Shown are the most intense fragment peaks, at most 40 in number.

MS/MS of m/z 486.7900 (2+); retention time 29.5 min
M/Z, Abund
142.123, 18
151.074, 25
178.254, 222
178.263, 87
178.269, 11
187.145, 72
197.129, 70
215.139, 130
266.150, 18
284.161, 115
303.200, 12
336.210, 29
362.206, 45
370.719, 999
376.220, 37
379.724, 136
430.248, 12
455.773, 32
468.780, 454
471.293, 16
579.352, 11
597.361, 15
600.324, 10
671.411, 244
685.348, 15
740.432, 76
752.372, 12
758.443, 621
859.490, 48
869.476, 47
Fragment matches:
376.22,y3
671.41,y6
336.21,y6^2
758.44,y7
379.72,y7^2
859.49,y8
430.25,y8^2
215.14,b2
597.36,b6
740.43,y7-H2O
370.72,y7-H2O^2
197.13,b2-H2O
284.16,b3-H2O
579.35,b6-H2O
187.15,a2
Top hit: ITSPVVTQK - 99%
Modifications: none
Formula: C43H77N11O14
Intensity explained: 72%
Protein match: 3-hydroxy-3-methylglutaryl-coenzyme A reductase (HMGCR, P04035)
Protein positions: 354-362
Taxon: Homo sapiens
Order taken from the database: P4-V6, T7-K9

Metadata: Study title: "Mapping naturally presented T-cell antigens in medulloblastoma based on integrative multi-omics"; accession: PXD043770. The sample was obtained from Homo sapiens. Conditions of this sample: material: brain tumor tissue; clinical group: medulloblastoma; extract: HLA class I immunoprecipitation (W6/32). The peptides were not produced by a protease digestion step. Fragmentation by CID; spectra measured on Orbitrap Fusion Lumos.